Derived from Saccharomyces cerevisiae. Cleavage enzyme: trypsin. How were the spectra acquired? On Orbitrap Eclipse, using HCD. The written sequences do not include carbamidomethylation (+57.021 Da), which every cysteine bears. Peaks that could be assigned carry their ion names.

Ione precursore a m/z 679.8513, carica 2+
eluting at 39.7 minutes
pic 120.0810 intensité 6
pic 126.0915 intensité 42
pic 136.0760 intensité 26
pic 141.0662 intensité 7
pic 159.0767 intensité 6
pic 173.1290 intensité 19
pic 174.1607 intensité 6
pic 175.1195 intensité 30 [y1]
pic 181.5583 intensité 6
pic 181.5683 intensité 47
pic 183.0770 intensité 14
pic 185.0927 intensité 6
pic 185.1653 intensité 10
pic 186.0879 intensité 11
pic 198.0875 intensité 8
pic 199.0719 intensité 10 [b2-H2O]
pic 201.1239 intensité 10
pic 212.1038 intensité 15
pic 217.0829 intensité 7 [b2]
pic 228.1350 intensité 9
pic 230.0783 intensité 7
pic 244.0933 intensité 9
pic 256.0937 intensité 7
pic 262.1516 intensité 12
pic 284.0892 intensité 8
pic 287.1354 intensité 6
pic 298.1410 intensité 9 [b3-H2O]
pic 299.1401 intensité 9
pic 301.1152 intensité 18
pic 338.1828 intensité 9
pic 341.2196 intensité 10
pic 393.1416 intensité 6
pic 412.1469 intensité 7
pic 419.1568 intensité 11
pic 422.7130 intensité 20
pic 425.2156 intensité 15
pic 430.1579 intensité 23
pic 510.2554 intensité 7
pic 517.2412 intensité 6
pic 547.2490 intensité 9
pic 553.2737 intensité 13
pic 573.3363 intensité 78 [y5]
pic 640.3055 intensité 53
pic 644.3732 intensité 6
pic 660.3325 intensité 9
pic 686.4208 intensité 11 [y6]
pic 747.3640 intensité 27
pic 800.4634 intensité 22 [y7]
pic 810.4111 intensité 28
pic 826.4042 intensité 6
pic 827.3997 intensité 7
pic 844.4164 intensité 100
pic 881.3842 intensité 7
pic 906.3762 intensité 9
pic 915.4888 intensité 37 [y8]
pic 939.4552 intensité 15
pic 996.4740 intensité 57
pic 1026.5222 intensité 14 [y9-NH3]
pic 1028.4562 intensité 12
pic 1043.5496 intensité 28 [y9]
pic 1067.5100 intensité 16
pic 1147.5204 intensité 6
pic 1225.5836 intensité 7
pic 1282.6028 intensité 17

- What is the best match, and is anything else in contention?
  ESVQDNLPSTIR (confident)

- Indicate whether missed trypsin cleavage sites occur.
  Zero missed sites.